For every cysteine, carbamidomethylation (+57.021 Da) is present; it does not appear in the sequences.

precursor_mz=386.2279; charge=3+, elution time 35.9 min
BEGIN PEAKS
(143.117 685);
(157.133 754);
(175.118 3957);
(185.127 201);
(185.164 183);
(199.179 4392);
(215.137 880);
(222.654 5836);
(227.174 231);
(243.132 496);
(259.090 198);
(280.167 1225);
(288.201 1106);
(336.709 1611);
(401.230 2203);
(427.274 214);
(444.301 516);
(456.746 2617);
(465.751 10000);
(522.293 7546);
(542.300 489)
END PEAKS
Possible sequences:
#1 IIEQ(+0.98)LDLRR (prob. 99%)
Monoisotopic mass: 1155.6612 Da; Error: +0.6 ppm; Intensity explained: 94%; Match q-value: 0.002; Order taken from the database: L7-R8
Fragment matches:
175.118  y1
199.179  a2
215.137  internal IE-CO
222.654  y3 2+
227.174  b2
243.132  internal IE
259.090  internal EQ(+0.98)
280.167  y4 2+
336.709  y5 2+
401.230  y6 2+
427.274  y3-NH3
444.301  y3
456.746  y7-H2O 2+
465.751  y7 2+
522.293  y8 2+
542.300  y4-NH3

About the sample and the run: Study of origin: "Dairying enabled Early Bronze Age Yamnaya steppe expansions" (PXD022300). Sample details: organism: Homo sapiens; material: dental calculus (ancient). Digestion: trypsin. The instrument in this experiment was Q Exactive HF.